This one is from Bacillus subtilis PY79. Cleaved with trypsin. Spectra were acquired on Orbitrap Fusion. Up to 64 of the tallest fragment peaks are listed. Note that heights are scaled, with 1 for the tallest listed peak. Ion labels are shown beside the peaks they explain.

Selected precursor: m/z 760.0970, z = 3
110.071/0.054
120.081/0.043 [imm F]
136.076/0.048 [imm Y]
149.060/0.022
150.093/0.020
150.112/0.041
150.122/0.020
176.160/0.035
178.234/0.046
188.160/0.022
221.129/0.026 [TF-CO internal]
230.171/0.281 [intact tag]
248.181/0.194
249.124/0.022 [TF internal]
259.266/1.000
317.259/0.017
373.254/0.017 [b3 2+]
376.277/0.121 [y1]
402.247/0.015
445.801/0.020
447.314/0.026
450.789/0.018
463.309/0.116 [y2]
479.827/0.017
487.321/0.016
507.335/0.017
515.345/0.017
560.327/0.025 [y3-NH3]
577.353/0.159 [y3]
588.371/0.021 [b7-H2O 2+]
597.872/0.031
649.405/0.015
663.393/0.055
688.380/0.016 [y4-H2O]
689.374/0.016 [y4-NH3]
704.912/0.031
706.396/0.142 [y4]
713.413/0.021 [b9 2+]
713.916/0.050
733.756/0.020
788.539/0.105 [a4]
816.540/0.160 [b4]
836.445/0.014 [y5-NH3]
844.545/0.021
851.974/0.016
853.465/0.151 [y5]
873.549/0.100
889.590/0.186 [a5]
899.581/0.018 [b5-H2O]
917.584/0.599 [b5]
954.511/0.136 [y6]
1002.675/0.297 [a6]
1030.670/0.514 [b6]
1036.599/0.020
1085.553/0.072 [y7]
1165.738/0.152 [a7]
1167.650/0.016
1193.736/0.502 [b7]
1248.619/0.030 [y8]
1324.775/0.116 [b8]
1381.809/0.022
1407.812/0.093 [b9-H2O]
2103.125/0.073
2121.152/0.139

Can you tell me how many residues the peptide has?
The peptide is 14 residues long.

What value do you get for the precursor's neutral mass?
With 1.00728 as the proton mass, (m/z − 1.00728) × 3 = 2277.269 Da.

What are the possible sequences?
#1 [TMT6plex]-GK[TMT6plex]TATIYMTFENSK[TMT6plex], probability 99%

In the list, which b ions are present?
b3, b4, b5, b6, b7, b8 and b9.

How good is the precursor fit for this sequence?
Calculated m/z 760.0955 implies an error of +1.9 ppm.

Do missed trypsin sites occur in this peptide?
The number of missed sites is 1: after K2.

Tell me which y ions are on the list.
y1, y2, y3, y4, y5, y6, y7 and y8.